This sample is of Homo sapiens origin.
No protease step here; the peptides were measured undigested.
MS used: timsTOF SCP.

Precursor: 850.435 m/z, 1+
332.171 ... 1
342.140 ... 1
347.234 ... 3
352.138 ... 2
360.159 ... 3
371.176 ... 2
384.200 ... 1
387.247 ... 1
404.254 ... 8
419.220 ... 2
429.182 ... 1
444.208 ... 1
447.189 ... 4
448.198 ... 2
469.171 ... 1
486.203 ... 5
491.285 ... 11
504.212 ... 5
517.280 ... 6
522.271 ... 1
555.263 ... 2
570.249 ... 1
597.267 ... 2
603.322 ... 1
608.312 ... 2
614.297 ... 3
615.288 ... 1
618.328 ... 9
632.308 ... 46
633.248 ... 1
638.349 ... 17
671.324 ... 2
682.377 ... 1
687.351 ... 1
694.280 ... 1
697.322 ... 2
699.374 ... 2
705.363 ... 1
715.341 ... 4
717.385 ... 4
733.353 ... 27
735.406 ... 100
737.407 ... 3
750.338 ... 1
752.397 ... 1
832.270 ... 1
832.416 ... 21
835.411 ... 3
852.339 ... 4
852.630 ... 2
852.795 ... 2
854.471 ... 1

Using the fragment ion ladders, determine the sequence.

Precursor m/z = 850.435, charge = 1+, neutral mass = 849.428 Da.

y-ion ladder, read starting at the C-terminus, from H2O plus a proton (19.018):
y 347.234: +328.216 = a gap, left open
y 404.254: +57.020 = G
y 491.285: +87.031 = S
y 638.349: +147.064 = F
y 735.406: +97.057 = P
From the last y ion to the whole peptide (MH+): 115.03 = D

Stepping through the b ions from the N-terminus, beginning from a proton (1.007):
b 360.159: +359.152 = a gap, left open
b 447.189: +87.030 = S
b 504.212: +57.023 = G
b 632.308: +128.096 = K
b 733.353: +101.045 = T
Step from the last b ion to MH+ less water: 99.07 = V

The peptide matched here is DPFSGKTV; its mass is calculated as 849.423 Da.

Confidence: firm
Explained peaks: y(3) at 347.234, b(3) at 360.159, y(4) at 404.254, b(4)-18 at 429.182, b(4) at 447.189, b(4) 13C at 448.198, b(5)-18 at 486.203, y(5) at 491.285, b(5) at 504.212, PFSGK internal at 517.280, b(6)-18 at 614.297, b(6)-17 at 615.288, PFSGKT internal at 618.328, b(6) at 632.308, y(6) at 638.349, a(7) at 705.363, b(7)-18 at 715.341, y(7)-18 at 717.385, b(7) at 733.353, y(7) at 735.406, parent-18 at 832.416